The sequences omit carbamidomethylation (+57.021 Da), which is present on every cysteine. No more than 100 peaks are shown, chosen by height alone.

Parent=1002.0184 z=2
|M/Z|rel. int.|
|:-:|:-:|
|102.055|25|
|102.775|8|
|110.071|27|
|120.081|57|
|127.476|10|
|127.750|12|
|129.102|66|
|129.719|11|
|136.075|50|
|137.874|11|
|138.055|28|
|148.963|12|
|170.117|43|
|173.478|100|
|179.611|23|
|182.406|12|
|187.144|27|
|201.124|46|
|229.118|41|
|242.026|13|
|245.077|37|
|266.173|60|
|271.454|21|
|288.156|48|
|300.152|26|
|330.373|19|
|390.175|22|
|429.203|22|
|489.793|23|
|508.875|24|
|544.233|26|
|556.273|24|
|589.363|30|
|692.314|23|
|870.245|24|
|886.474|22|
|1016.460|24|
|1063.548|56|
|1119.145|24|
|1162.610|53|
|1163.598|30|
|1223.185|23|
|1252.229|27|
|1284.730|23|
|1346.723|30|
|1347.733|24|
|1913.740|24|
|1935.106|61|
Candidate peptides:
  DLADELALVDVMEDK(hib)LK, probability 25%
  DLADELALVDVMEDKLK(hib), probability 10%
  other, probability 65%
Positional isomers that this scan does not fully resolve.
Precursor neutral mass: 2002.022 Da
What each peak is, taking the likeliest candidate: 589.363 y(4) | 1063.548 y(8) | 1162.610 y(9) +V | 1346.723 y(11) +AL | 229.118 b(2) +DL | 300.152 b(3) +A | 544.233 b(5) +DE | 129.102 y(1)-H2O | 201.124 a(2) | 429.203 int LADE | 102.055 Imm-E | 1347.733 y(11) isotope

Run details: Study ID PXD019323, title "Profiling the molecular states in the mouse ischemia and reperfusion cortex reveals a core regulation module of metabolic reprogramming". The sample was obtained from Mus musculus. enzyme=trypsin. Which instrument and fragmentation? Q Exactive Plus and HCD.